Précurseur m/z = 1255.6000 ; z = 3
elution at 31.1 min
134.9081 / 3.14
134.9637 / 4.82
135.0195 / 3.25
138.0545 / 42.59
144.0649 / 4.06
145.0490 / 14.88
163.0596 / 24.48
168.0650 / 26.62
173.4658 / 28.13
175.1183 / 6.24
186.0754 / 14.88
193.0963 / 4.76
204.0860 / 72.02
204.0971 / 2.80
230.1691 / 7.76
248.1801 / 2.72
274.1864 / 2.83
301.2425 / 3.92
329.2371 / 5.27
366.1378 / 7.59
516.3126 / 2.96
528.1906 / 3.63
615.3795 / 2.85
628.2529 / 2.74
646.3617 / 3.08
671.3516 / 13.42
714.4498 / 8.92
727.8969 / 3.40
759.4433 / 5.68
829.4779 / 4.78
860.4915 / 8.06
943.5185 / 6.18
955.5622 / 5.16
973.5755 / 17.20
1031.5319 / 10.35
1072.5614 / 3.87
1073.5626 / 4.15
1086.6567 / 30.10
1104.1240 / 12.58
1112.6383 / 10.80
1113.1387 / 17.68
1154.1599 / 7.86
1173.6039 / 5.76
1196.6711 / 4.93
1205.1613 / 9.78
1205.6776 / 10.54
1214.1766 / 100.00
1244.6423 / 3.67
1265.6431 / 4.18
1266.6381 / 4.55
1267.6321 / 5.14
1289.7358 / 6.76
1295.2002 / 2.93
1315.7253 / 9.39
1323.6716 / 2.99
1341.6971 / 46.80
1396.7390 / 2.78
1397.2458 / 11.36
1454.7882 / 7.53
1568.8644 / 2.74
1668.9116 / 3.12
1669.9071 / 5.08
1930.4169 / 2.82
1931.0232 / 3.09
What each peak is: HexNAc fragment 138.0545 | HexNAc fragment 144.0649 | HexNAc-2H2O 168.0650 | y1 175.1183 | HexNAc-H2O 186.0754 | HexNAc 204.0860 | tag ion 230.1691 | y2 274.1864 | a1 301.2425 | b1 329.2371 | HexHexNAc 366.1378 | y4 516.3126 | Hex2HexNAc 528.1906 | y5 615.3795 | int PATEND 628.2529 | y12++ 671.3516 | y6 714.4498 | y13++ 727.8969 | y7 829.4779 | y8 943.5185 | y9 1072.5614 | y9 M+1 1073.5626 | Y0++ 1112.6383 | Y0++ M+1 1113.1387 | y10 1173.6039 | Y1++ 1214.1766 | y11 1244.6423 | Y2++ 1315.7253 | y12 1341.6971 | Y3++ 1396.7390 | y13 1454.7882 | y15 1668.9116 | y15 M+1 1669.9071
Peptide call: (tmt)-VN(HexNAc2Hex7)ITILPATENDVVEIVR (probable, 90%)
Precursor mass error: -4.8 ppm
Share of listed intensity explained: 64%
Bonds covered: 14 of 17
Protein match: Putative FAD binding protein (CTHT_0046740, G0S9Q6)
Position in protein: 87-104
Organism: Chaetomium thermophilum
Residues the ladder does not order: N2-I3, T4-I5, E15-I16

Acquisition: The sample analysed here came from Thermochaetoides thermophila. Conditions of this sample: strain: CGMCC 3.17990; material: mycelium; medium: CCM medium; time: 3 days growth; temperature: 30, 50 and 55 °C mixed in one TMT set; fraction: 18. Enzymatic digestion was performed using trypsin. Tandem mass spectra were obtained on Q Exactive Plus by means of HCD fragmentation.